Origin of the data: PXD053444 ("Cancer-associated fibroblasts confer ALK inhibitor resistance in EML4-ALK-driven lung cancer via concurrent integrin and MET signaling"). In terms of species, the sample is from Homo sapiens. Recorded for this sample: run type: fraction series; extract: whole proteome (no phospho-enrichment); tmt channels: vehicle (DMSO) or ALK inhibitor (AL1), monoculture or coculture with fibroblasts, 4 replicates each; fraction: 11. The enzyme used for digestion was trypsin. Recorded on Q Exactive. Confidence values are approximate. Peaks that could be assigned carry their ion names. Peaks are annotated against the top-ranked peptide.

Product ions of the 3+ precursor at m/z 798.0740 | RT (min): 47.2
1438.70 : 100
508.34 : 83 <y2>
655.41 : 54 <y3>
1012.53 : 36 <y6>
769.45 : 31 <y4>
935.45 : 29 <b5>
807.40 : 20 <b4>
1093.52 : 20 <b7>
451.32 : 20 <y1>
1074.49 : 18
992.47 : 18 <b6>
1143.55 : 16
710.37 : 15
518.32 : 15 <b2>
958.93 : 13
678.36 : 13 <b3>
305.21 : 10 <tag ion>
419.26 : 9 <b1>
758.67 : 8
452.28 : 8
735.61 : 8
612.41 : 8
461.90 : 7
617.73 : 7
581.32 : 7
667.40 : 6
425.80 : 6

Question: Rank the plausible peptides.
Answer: [TMTpro]-NVC[Carbamidomethyl]EQGTSTVDQNFGK[TMTpro]
Assignment confidence: high, 99%

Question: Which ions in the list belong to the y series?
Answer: y1, y2, y3, y4 and y6.

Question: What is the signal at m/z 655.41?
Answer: The signal at m/z 655.41 is annotated y3: the last 3 residues (FGK), charge 1+.

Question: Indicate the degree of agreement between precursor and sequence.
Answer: Compared with the calculated m/z (798.0735), the error amounts to +0.7 ppm.